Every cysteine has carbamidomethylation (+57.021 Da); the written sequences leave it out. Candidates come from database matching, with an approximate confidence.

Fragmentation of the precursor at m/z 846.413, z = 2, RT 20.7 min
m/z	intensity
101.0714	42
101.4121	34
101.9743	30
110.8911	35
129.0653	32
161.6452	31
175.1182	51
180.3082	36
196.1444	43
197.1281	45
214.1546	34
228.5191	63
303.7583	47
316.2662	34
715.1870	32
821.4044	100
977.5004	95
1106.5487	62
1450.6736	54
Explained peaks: 175.12 = y1 +R, 821.40 = y7, 977.50 = y9 +GV, 1106.55 = y10 +E, 1450.67 = y13 +SEQ, 101.07 = a1, 214.15 = a2
Peptide: QLSEQEGVSQQTTTR (high, 90%)
PTMs: none; Chemical formula: C67H114N22O29; Share of listed intensity explained: 49%; Backbone bonds with an ion: 5 of 14; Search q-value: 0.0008; Organism: Drosophila melanogaster; Residues whose order the peaks leave open: Q1-L2, S3-Q5, G7-V8, S9-T14

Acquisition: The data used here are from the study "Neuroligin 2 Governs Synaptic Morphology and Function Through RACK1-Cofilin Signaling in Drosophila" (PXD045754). Species sampled: Drosophila melanogaster. Peptides were generated by digestion with trypsin. Acquisition details: instrument Q Exactive, fragmentation HCD.